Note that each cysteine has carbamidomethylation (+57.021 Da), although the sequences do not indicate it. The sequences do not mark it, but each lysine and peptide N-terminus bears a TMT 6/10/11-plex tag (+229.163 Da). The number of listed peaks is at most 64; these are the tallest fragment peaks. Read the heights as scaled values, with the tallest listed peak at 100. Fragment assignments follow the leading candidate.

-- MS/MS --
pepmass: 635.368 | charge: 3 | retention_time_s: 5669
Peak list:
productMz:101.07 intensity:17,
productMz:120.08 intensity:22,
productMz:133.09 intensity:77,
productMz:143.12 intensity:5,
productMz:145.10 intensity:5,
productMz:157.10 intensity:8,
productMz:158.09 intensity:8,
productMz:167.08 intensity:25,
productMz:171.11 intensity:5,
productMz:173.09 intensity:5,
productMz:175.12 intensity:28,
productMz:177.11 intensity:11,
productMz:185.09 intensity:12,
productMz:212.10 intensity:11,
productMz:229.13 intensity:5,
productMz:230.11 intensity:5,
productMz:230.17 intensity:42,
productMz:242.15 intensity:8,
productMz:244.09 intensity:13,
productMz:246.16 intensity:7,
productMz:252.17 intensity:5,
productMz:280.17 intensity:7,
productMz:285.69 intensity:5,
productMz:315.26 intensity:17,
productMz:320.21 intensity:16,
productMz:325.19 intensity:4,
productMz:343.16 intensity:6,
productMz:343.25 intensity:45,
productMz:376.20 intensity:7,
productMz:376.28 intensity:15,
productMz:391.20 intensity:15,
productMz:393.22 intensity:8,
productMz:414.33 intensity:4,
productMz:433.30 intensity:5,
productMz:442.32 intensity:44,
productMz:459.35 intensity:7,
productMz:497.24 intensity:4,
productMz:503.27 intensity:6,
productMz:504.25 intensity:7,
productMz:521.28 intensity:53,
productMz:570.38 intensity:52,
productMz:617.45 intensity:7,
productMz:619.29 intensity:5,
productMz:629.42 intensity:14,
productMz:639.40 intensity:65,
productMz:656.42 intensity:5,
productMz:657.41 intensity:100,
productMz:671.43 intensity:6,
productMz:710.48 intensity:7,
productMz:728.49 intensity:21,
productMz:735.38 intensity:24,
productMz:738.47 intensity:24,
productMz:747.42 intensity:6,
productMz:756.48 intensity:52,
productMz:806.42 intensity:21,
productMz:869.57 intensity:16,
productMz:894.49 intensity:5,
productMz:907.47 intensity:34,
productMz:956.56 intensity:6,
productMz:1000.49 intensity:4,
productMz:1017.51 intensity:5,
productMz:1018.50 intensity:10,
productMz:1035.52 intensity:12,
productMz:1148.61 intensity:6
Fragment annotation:
657.41: b4
639.40: b4-18
521.28: y4
756.48: b5
570.38: b3
343.25: b1
442.32: b2
230.17: intact tag
907.47: y8
175.12: y1
735.38: y6
738.47: b5-18
120.08: Imm-F
806.42: y7
728.49: a5
315.26: a1
101.07: Imm-Q
869.57: b6
629.42: a4
244.09: internal DQ
1035.52: y9
212.10: internal QT-18
1018.50: y9-17
158.09: y1-17
393.22: y3
242.15: internal IQ
376.20: y3-17
246.16: y2
504.25: y4-17
1148.61: y10
503.27: y4-18
343.16: internal VDQ
1017.51: y9-18
229.13: y2-17
171.11: internal AV
230.11: internal QT
145.10: internal TA-28
173.09: internal TA
143.12: internal AV-28
619.29: y5-17
414.33: a2
Suggested sequence: IVQSVIQTAVDQFAR (prob. 0.99)
PTMs: only the fixed ones; Calculated mass: 1903.0730 Da; Protein: A-kinase anchor protein 12 (Akap12, Q9WTQ5); Taxon: Mus musculus; Precursor neutral mass: 1903.082 Da; Order taken from the database: V10-D11

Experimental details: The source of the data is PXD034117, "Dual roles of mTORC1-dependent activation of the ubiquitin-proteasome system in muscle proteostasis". Organism(s): Mus musculus. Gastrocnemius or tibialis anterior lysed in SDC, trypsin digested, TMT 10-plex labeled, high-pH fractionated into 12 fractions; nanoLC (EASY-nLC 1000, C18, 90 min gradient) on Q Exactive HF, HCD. Conditions of this sample: material: skeletal muscle. The digestion used trypsin. Data were collected on Q Exactive HF.